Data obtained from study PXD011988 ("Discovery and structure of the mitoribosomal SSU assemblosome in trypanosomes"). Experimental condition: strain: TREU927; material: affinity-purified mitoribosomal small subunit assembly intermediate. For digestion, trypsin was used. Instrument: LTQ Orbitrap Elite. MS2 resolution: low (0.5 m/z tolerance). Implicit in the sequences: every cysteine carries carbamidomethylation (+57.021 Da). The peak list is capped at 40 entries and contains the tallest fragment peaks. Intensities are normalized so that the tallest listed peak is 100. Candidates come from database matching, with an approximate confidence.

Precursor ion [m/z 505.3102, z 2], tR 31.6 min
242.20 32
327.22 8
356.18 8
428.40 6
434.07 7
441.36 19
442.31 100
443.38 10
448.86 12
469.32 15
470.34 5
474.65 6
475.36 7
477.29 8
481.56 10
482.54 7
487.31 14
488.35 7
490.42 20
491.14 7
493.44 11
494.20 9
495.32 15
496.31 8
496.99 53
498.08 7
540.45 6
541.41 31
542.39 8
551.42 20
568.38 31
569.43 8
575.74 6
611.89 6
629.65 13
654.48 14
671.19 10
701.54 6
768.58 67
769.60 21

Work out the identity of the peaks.
442.31	y4
541.41	y5 +V
654.48	y6 +L
768.58	y7 +N
448.86	y8^2+ +Q
242.20	b2 +LQ
356.18	b3 +N
469.32	b4 +L
568.38	b5 +V
327.22	y3-18
551.42	b5-17
441.36	a4
540.45	a5
443.38	y4 isotope
470.34	b4 isotope
542.39	y5 isotope
569.43	b5 isotope
769.60	y7 isotope

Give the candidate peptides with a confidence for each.
  LQNLVPGLR, probability 0.99

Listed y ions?
y4, y5, y6, y7 and y8.

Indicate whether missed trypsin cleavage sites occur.
Missed cleavages: none.